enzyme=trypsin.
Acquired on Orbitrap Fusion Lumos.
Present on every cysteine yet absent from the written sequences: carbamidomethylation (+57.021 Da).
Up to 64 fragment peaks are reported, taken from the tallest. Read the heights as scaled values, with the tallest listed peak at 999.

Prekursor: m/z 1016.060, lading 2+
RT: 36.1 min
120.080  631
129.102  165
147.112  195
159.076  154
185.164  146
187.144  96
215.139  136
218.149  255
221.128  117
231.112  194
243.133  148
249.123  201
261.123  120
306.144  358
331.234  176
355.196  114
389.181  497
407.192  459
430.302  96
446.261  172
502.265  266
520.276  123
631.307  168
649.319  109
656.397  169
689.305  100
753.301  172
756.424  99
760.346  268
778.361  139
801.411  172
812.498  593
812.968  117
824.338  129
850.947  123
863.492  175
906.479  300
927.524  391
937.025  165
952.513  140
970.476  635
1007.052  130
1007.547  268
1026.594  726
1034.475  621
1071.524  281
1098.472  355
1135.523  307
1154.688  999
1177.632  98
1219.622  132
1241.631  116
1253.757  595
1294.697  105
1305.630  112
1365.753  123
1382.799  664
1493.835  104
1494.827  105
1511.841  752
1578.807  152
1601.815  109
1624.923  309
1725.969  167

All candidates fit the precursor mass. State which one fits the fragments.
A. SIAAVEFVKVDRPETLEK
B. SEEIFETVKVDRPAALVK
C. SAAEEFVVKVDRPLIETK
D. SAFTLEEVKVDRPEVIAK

The answer is D.

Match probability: 0.99
Assigned peaks:
120.08	immonium F
129.10	y1-H2O
147.11	y1
159.08	b2
187.14	internal TL-CO
215.14	internal TL
218.15	y2
221.13	internal FT-CO
231.11	internal FT-H2O
243.13	internal LE
249.12	internal FT
306.14	b3
331.23	y3
389.18	b4-H2O
407.19	b4
430.30	y4
502.27	b5-H2O
520.28	b5
631.31	b6-H2O
649.32	b6
656.40	y6
756.42	y13++
760.35	b7-H2O
778.36	b7
801.41	b14++
812.50	y7
812.97	y14++
850.95	b15++
863.49	y15++
927.52	y8
937.03	y16++
1007.05	precursor-H2O++
1007.55	precursor-NH3++
1026.59	y9
1154.69	y10
1219.62	b11
1253.76	y11
1382.80	y12
1493.84	y13-H2O
1494.83	y13-NH3
1511.84	y13
1601.82	b14
1624.92	y14
1725.97	y15